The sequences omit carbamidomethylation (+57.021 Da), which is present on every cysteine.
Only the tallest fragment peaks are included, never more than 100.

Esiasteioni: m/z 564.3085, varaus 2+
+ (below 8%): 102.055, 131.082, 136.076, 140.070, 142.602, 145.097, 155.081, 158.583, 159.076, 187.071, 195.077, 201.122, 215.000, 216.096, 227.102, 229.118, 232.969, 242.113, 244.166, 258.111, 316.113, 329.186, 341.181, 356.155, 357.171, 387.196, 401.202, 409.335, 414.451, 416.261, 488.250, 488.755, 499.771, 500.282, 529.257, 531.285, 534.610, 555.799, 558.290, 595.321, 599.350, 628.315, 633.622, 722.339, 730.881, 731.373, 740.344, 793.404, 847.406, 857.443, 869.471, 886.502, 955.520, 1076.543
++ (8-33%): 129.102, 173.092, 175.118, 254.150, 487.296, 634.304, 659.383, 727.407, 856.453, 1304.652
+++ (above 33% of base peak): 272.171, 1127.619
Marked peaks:
* 175.12 = y1
* 272.17 = y2
* 387.20 = y3
* 500.28 = y4
* 599.35 = y5
* 727.41 = y6
* 955.52 = y8
* 173.09 = b2
* 401.20 = b4
* 529.26 = b5
* 155.08 = b2-H2O
* 254.15 = b3-H2O
* 145.10 = a2
* 244.17 = a3
* 201.12 = int(TV)
* 229.12 = int(VE)
* 102.06 = Imm-E
Rank 1: ATVEQVLDPR [very high, 99%]
Monoisotopic mass: 1126.5982 Da; Mass error: +3.7 ppm; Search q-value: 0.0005; Source protein: Serine/threonine-protein kinase RIO1 (RIOK1, Q9BRS2); Residues: 156-165

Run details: The sample derives from Homo sapiens. Conditions of this sample: strain: HCT116; material: cells; treatment: DSP crosslinking; extract: immunoprecipitation, on-bead tryptic digest. The peptides result from digestion with trypsin. Note that the instrument was Q Exactive Plus. Processing: isotope clusters collapsed and converted to charge 1; other peaks left as measured.